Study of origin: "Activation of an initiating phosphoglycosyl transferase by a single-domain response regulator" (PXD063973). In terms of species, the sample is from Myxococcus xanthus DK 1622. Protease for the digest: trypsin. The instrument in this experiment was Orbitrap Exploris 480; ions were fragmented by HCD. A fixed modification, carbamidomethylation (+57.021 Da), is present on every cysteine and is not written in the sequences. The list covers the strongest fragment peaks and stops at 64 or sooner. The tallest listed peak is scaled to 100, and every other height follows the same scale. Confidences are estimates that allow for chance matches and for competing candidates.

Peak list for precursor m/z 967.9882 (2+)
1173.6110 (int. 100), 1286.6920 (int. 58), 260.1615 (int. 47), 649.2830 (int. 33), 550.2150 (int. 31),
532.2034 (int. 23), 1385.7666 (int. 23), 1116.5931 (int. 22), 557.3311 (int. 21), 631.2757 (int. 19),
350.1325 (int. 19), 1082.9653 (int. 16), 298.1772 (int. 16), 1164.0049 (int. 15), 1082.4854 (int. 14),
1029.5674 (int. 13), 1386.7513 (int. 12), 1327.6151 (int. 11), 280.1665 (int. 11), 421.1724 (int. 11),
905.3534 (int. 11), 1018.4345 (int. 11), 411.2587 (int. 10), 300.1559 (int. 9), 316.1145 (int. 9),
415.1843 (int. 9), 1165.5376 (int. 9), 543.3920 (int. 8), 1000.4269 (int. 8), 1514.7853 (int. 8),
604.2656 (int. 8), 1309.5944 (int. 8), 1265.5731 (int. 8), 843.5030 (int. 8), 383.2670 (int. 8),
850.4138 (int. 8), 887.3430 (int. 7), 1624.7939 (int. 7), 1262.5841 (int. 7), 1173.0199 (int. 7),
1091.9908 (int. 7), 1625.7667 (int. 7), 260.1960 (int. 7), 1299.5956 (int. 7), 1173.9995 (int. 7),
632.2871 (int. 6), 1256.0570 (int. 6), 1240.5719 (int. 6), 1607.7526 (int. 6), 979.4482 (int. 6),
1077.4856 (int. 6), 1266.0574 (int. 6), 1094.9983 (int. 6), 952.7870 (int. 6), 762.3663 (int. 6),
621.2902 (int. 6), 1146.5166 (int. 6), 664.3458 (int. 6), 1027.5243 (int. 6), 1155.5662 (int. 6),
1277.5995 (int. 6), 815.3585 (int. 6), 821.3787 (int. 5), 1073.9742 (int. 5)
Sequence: SFDAEVIGSDAANDLAVLK, 99%
Formula: C84H135N21O31; Calculated monoisotopic mass: 1933.9633 Da; Explained intensity: 51%; Bonds covered: 10 of 18; Protein: Peptidase, S1C (Protease Do) subfamily (MXAN_4433, Q1D419); Taxon: Myxococcus xanthus; Stretches of unproven order: S1-D3, D10-A11, A12-D14, L15-V17, L18-K19
Peak annotations:
y2 260.20
y5 543.39
y8 843.50
y10 1029.57
y11 1116.59
y12 1173.61
y13 1286.69
y14 1385.77
y15 1514.79
b3 350.13
b4 421.17
b5 550.22
b6 649.28
b7 762.37
b5-H2O 532.20
b6-H2O 631.28
a6 621.29
internal AEV 300.16
internal DAE 316.11
internal DAEV 415.18